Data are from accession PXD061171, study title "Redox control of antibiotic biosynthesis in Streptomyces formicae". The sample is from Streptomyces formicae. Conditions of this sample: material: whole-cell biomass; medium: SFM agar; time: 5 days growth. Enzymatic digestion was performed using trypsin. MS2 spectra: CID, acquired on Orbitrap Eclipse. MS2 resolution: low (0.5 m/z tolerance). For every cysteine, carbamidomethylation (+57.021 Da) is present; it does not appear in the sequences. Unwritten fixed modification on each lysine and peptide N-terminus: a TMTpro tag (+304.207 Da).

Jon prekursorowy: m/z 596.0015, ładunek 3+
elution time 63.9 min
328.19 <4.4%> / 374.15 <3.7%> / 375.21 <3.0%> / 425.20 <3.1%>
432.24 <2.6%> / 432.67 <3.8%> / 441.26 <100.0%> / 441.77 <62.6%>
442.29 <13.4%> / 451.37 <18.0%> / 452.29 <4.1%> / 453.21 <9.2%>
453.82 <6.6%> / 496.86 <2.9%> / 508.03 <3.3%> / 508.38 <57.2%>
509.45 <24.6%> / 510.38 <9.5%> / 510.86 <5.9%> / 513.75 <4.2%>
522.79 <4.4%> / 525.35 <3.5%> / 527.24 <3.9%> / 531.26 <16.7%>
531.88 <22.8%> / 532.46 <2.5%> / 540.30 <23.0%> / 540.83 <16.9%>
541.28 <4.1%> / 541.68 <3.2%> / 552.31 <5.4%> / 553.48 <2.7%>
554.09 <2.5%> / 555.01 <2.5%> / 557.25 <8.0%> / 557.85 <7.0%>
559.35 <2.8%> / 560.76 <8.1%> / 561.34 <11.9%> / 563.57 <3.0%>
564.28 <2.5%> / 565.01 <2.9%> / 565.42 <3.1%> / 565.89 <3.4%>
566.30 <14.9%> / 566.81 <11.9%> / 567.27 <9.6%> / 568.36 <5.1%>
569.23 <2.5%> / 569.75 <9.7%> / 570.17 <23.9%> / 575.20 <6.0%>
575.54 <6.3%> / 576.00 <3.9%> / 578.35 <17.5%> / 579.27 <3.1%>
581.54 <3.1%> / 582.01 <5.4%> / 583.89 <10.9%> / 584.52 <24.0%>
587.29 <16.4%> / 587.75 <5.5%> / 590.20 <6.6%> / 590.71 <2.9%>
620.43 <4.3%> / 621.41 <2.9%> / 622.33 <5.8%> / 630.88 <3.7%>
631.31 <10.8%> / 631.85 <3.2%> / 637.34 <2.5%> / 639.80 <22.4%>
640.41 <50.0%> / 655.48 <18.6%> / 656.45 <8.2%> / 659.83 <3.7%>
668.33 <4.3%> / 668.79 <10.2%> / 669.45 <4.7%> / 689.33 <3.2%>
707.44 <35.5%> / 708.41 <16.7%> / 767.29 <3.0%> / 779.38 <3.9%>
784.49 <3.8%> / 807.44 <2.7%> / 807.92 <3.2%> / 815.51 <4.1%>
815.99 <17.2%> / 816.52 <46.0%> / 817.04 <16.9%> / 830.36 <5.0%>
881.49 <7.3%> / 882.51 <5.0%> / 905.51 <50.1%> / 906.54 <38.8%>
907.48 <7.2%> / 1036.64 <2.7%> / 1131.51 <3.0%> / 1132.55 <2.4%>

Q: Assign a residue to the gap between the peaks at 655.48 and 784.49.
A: The gap comes to 129.01. The residue that fits is glutamate (E), residue mass 129.04.

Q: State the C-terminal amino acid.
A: Lysine (K).

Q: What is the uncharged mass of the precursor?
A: 1784.983 Da. Working: subtract the proton mass 1.00728 from the m/z, then multiply by 3.

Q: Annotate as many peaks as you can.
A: 441.26 is y(5)(2+); 508.38 is y(2); 905.51 is b(6); 707.44 is b(4); 509.45 is y(2) 13C; 540.30 is y(7)(2+); 639.80 is b(9)(2+); 655.48 is y(3); 451.37 is y(1); 708.41 is b(4) 13C; 566.30 is b(8)(2+); 583.89 is y(8)(2+); 668.79 is b(10)(2+); 453.21 is b(6)(2+); 656.45 is y(3) 13C; 881.49 is y(5); 882.51 is y(5) 13C; 620.43 is b(3); 452.29 is y(1) 13C; 784.49 is y(4)

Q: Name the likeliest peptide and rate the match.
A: DVTSPTPEFGK, confident

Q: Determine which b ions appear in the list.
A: b3, b4, b6, b8, b9 and b10.

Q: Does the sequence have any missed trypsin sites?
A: None present.

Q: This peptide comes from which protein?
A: Zinc metalloproteinase / aureolysin (KY5_6977c, A0A291QKM1), residues 360 to 370.

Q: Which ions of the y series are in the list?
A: y1, y2, y3, y4, y5, y7 and y8.